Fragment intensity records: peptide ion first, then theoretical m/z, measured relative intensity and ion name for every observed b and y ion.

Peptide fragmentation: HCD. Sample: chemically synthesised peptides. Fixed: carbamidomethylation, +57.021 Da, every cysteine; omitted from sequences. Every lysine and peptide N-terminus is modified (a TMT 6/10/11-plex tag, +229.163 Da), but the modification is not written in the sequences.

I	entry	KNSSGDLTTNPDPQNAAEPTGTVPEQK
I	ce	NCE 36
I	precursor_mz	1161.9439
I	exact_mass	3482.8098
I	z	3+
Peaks
365.718;2(y4(2+)) 376.276;9(y1)
504.334;11(y2) 524.295;20(b6(2+))
580.837;5(b7(2+)) 587.428;5(b1)
593.337;3(y9(2+)) 631.361;8(b8(2+))
633.377;2(y3) 681.885;8(b9(2+))
701.471;3(b2) 730.430;100(y4)
738.907;26(b10(2+)) 787.433;6(b11(2+))
788.503;2(b3) 829.498;8(y5)
844.946;38(b12(2+)) 875.535;2(b4)
893.473;2(b13(2+)) 898.473;2(y15(2+))
930.546;4(y6) 932.557;2(b5)
957.502;4(b14(2+)) 987.567;11(y7)
1004.513;1(y17(2+)) 1014.524;5(b15(2+))
1047.583;19(b6) 1050.042;7(b16(2+))
1085.561;3(b17(2+)) 1088.615;5(y8)
1150.082;3(b18(2+)) 1160.668;7(b7)
1185.668;59(y9) 1261.715;8(b8)
1314.710;8(y10) 1362.763;6(b9)
1385.747;8(y11) 1456.785;3(y12)
1476.806;23(b10) 1570.827;2(y13)
1688.885;13(b12) 1795.939;2(y15)
END

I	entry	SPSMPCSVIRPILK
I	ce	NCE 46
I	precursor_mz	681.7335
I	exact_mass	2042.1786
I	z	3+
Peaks
317.202;63(b1) 376.276;100(y1)
414.255;2(b2) 428.303;2(y5(2+))
489.360;72(y2) 501.287;53(b3)
577.895;3(y8(2+)) 602.444;19(y3)
632.328;87(b4) 657.910;3(y9(2+))
672.852;2(b10(2+)) 699.497;59(y4)
706.436;14(y10(2+)) 729.380;2(b5)
771.957;3(y11(2+)) 815.473;2(y12(2+))
855.598;2(y5) 863.999;10(y13(2+))
889.411;10(b6) 976.443;14(b7)
1067.750;2(y7) 1075.511;5(b8)
1154.782;2(y8) 1314.813;3(y9)
1411.866;19(y10)
END

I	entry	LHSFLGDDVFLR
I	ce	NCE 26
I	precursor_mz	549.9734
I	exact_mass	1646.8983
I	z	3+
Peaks
175.119;6(y1) 240.660;14(b2(2+))
284.176;43(b3(2+)) 288.203;3(y2)
343.254;3(b1) 357.710;91(b4(2+))
414.252;43(b5(2+)) 435.271;15(y3)
442.763;15(b6(2+)) 467.753;8(y8(2+))
480.313;21(b2) 500.277;15(b7(2+))
534.340;15(y4) 541.287;3(y9(2+))
557.790;24(b8(2+)) 567.345;23(b3)
584.803;2(y10(2+)) 607.324;7(b9(2+))
649.367;18(y5) 680.859;2(b10(2+))
714.414;21(b4) 764.394;18(y6)
821.415;100(y7) 827.498;2(b5)
934.499;40(y8) 1081.568;5(y9)
1168.600;2(y10)
END

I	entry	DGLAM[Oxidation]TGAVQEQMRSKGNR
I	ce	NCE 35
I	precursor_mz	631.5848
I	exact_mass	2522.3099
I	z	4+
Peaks
175.119;32(y1) 345.197;16(b1)
395.740;6(y5(2+)) 402.219;26(b2)
402.563;13(y8(3+)) 515.303;68(b3)
521.286;13(y11(3+)) 544.965;6(y12(3+))
563.972;32(y13(3+)) 586.340;100(b4)
597.655;13(y14(3+)) 603.340;13(y8(2+))
667.862;10(y9(2+)) 731.891;23(y10(2+))
733.375;10(b5) 781.425;16(y11(2+))
816.944;13(y12(2+)) 845.454;26(y13(2+))
895.978;19(y14(2+)) 962.481;3(b8)
END

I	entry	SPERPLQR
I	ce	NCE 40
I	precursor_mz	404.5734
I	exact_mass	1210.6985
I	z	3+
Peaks
175.119;100(y1) 257.161;8(y4(2+))
303.178;12(y2) 317.202;56(b1)
335.211;6(y5(2+)) 350.203;10(b4(2+))
398.729;3(b5(2+)) 416.262;15(y3)
448.259;11(y7(2+)) 455.271;7(b6(2+))
513.314;48(y4) 519.301;3(b7(2+))
543.298;14(b3)
END

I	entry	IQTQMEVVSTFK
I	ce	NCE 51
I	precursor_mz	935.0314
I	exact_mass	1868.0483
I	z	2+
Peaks
343.254;100(b1) 376.276;35(y1)
471.313;72(b2) 523.344;11(y2)
572.361;27(b3) 624.392;4(y3)
700.419;45(b4) 711.424;5(y4)
810.492;2(y5) 831.460;13(b5)
960.502;13(b6)
END

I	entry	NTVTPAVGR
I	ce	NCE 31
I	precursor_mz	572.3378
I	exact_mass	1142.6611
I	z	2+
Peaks
175.119;49(y1) 232.140;9(y2)
331.209;6(y3) 344.213;38(b1)
402.246;2(y4) 445.261;33(b2)
499.299;36(y5) 544.329;45(b3)
600.346;35(y6) 645.377;100(b4)
699.415;32(y7) 800.462;49(y8)
813.467;75(b6) 912.535;34(b7)
969.557;29(b8)
END

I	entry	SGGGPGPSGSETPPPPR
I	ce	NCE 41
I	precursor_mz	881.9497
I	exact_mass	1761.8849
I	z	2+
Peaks
175.119;14(y1) 272.172;11(y2)
317.202;25(b1) 369.224;24(y3)
374.224;18(b2) 431.245;35(b3)
466.277;32(y4) 488.267;59(b4)
563.330;100(y5) 585.319;7(b5)
642.341;55(b6) 664.378;32(y6)
739.394;2(b7) 793.420;5(y7)
826.426;16(b8) 880.452;4(y8)
883.447;14(b9) 937.474;11(y9)
970.479;15(b10) 1024.506;6(y10)
1099.522;28(b11) 1121.559;14(y11)
1178.580;9(y12) 1200.569;22(b12)
1275.633;15(y13) 1297.622;2(b13)
1332.654;6(y14) 1389.676;6(y15)
1446.697;10(y16) 1588.781;5(b16)
END

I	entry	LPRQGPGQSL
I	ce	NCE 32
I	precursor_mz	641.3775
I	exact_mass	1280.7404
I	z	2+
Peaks
132.102;5(y1) 219.134;17(y2)
343.254;100(b1) 347.193;2(y3)
391.248;5(b5(2+)) 439.774;2(b6(2+))
468.285;9(b7(2+)) 470.254;3(y9(2+))
501.267;10(y5) 532.314;32(b8(2+))
558.288;10(y6) 575.830;29(b9(2+))
596.408;6(b3) 686.347;3(y7)
724.467;3(b4) 781.488;3(b5)
842.448;2(y8) 935.562;2(b7)
939.501;79(y9) 1063.621;3(b8)
END

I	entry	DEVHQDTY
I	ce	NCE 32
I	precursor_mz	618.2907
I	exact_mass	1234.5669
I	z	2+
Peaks
182.081;4(y1) 283.129;5(y2)
345.197;5(b1) 355.687;22(b4(2+))
419.716;33(b5(2+)) 474.240;27(b2)
477.230;100(b6(2+)) 526.214;4(y4)
527.754;23(b7(2+)) 573.308;55(b3)
663.273;5(y5) 710.367;52(b4)
762.342;1(y6) 838.426;4(b5)
953.453;4(b6)
END